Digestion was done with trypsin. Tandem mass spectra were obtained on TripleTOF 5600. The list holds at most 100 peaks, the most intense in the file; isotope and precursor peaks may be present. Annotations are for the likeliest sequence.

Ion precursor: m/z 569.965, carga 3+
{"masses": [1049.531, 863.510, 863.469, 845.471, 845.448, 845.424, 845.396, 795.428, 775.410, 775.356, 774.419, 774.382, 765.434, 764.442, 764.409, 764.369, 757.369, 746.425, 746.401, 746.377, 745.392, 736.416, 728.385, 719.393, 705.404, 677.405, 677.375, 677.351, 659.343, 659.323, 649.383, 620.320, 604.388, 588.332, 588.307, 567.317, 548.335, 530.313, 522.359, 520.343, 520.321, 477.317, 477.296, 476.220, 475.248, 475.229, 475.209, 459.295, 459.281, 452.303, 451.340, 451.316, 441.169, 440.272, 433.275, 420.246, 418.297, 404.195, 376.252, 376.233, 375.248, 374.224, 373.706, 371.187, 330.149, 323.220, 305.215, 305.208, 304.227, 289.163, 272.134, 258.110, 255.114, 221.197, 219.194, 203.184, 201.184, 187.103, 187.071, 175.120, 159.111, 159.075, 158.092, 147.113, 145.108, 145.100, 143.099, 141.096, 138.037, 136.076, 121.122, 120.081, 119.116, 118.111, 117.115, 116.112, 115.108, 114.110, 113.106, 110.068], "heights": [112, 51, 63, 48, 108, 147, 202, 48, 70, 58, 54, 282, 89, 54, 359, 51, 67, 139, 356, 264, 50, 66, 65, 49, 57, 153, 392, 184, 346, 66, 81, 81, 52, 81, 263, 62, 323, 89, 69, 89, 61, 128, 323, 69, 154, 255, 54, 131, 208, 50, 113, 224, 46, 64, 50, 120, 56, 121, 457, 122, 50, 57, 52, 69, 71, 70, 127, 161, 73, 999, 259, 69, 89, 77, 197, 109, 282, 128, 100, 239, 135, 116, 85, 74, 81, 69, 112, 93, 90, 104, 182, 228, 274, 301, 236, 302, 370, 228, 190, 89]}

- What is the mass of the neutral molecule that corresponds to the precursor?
  1706.873 Da = 3 × (m/z − 1.00728).

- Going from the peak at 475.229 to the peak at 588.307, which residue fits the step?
  Observed difference: 113.078. Matching residue: leucine or isoleucine (L/I). Residue mass: 113.084.

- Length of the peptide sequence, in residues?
  Residue count: 14.

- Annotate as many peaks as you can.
  y1 +R (175.120), y2 +N (289.163), y3 +D (404.195), y4 +A (475.229), y5 +I (588.307), y6 +A (659.343), y7 +D (774.382), y8 +A (845.424), b1 +(+304.21)-A (376.252), b2 +T (477.296), b3 +A (548.335), b4 +E (677.375), b5 +S (764.409), b6 +V (863.469), b8 +AD (1049.531), y1-17 (158.092), y2-17 (272.134), b2-18 (459.281), b3-18 (530.313), b5-18 (746.401), b6-18 (845.471), a3 (520.343), a4 (649.383), a5 (736.416), AD-28 internal (159.075), AD internal (187.071), ADA internal (258.110), whole tag (305.215), tag reporter (113.106), tag reporter (114.110), tag reporter (115.108), tag reporter (116.112), tag reporter (117.115), tag reporter (118.111), tag reporter (119.116), tag reporter (121.122)

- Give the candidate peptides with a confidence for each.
  - (+304.21)-ATAESVADAIADNR - firm, 99%

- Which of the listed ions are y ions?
  y1, y2, y3, y4, y5, y6, y7 and y8.

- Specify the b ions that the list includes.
  b1, b2, b3, b4, b5, b6 and b8.